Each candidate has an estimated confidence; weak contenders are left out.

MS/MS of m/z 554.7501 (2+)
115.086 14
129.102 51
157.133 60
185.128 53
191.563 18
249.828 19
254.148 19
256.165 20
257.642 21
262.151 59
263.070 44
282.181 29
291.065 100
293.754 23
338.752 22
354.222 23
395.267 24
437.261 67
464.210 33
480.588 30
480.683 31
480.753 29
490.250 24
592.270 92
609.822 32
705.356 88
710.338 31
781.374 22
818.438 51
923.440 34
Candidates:
* C(cm)EILQSDSR (confidence 99%)
Elemental formula: C43H73N13O19S | Intensity explained: 40% | Bond coverage: 5 of 8 | Protein match: Kelch-like ECH-associated protein 1 (KEAP1, Q14145) | Location: 288-296 | Organism: Homo sapiens
Fragment matches:
115.086 14 n/a
129.102 51 n/a
157.133 60 n/a
185.128 53 n/a
191.563 18 n/a
249.828 19 n/a
254.148 19 n/a
256.165 20 n/a
257.642 21 n/a
262.151 59 y2
263.070 44 a2
282.181 29 n/a
291.065 100 b2
293.754 23 n/a
338.752 22 n/a
354.222 23 n/a
395.267 24 n/a
437.261 67 n/a
464.210 33 y4
480.588 30 n/a
480.683 31 n/a
480.753 29 n/a
490.250 24 n/a
592.270 92 y5
609.822 32 n/a
705.356 88 y6
710.338 31 n/a
781.374 22 n/a
818.438 51 y7
923.440 34 n/a

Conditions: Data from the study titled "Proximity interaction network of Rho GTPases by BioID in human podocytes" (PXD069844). This sample is of Homo sapiens origin. Sample details: material: immortalized podocytes, streptavidin pulldown. The peptides result from digestion with trypsin. Acquisition was done on Orbitrap Fusion.